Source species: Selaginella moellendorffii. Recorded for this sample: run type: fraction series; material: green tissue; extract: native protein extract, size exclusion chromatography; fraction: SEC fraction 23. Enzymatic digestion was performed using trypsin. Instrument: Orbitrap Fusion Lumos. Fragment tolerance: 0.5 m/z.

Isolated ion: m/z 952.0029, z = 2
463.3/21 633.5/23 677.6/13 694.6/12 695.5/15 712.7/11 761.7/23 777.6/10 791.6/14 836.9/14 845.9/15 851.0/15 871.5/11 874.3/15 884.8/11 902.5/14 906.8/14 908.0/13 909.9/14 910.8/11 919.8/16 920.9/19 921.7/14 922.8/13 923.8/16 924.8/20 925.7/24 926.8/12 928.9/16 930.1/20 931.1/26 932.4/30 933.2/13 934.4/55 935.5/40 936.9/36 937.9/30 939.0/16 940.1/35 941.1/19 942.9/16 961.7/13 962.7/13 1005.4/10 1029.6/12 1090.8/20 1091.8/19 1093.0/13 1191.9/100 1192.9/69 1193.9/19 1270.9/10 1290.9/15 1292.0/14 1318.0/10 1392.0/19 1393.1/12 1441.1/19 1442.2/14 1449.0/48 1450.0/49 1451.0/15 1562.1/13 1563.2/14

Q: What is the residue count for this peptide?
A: Peptide length = 18 residues.

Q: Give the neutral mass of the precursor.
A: Mass (neutral) 1901.991 Da, computed as (m/z − 1.00728) × 2.

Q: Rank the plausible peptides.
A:
- VNQIGTVTESIQAVNMAK - 99%

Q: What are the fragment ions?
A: 463.3 is y4, 633.5 is y6, 694.6 is b7-H2O, 695.5 is b7-NH3, 712.7 is b7, 761.7 is y7, 845.9 is y16(2+), 924.8 is b9-H2O, 925.7 is b9-NH3, 926.8 is b9-NH3 M+1, 961.7 is y9, 1029.6 is b10, 1090.8 is y10, 1191.9 is y11, 1192.9 is y11 M+1, 1270.9 is b12, 1290.9 is y12, 1292.0 is y12 M+1, 1392.0 is y13, 1393.1 is y13 M+1, 1441.1 is b14, 1442.2 is b14 M+1, 1449.0 is y14, 1450.0 is y14 M+1, 1562.1 is y15, 1563.2 is y15 M+1

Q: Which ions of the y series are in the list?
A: y4, y6, y7, y9, y10, y11, y12, y13, y14, y15 and y16.

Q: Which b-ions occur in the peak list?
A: b7, b10, b12 and b14.